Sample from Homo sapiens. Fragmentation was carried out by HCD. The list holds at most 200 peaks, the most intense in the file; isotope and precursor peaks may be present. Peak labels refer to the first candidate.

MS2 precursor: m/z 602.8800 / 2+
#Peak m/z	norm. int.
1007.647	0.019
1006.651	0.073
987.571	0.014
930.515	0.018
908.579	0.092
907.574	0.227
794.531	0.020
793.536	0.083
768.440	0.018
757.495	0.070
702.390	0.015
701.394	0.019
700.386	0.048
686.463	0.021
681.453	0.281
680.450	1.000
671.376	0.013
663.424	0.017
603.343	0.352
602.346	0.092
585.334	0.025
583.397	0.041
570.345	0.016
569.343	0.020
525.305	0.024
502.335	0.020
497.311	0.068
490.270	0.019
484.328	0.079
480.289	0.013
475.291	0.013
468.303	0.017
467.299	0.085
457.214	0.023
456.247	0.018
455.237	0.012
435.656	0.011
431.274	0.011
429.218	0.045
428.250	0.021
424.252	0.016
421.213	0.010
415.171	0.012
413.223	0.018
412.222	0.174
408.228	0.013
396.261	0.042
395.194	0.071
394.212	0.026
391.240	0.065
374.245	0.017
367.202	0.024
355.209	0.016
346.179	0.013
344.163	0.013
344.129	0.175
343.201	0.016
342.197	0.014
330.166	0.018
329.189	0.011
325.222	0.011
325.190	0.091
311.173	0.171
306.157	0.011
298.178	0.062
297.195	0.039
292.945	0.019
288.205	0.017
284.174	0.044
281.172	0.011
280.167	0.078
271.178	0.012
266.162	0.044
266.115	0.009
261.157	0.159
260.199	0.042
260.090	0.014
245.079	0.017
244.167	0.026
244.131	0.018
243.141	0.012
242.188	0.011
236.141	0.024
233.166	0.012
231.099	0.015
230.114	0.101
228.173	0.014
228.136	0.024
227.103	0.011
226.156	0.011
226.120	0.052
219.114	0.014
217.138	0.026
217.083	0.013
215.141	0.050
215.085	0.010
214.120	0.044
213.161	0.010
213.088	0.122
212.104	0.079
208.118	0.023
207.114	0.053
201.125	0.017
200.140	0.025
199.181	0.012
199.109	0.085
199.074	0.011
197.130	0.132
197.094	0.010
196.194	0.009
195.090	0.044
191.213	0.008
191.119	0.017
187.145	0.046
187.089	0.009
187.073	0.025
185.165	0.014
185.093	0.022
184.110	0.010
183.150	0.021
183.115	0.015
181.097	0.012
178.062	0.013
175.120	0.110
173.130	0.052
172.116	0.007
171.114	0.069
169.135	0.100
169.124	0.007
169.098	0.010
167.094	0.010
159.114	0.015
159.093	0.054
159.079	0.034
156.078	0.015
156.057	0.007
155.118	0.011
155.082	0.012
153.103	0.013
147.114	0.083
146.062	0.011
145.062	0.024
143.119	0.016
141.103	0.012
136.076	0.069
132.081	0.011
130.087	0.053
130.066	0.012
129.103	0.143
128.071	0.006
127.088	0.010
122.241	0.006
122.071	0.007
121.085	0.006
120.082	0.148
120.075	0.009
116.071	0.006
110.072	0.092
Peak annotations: y_1 (175.12) | y_2 (288.21) | y_4 (484.33) | y_5 (583.40) | y_6 (680.45) | y_7 (793.54) | y_8 (907.57) | y_9 (1006.65) | b_2 (199.11) | b_3 (298.18) | b_4 (412.22) | b_5 (525.31) | y_2-NH3 (271.18) | y_4-NH3 (467.30) | y_6-NH3 (663.42) | b_2-H2O (181.10) | b_3-H2O (280.17) | b_4-H2O (394.21) | b_4-NH3 (395.19) | a_2 (171.11) | a_5 (497.31) | internal-PVN (311.17) | internal-NIP (325.19) | a_2 isotope (172.12) | b_3-H2O isotope (281.17) | b_4 isotope (413.22) | y_4-NH3 isotope (468.30) | y_6 isotope (681.45) | y_8 isotope (908.58) | y_9 isotope (1007.65)
Proposed sequence: TPVNIPVPVLR 0.99
Elemental formula: C56H97N15O14; Calculated monoisotopic mass: 1203.7339 Da; Mass error: +9.5 ppm; From protein: Gem-associated protein 7 (GEMIN7, Q9H840); Taxon: Homo sapiens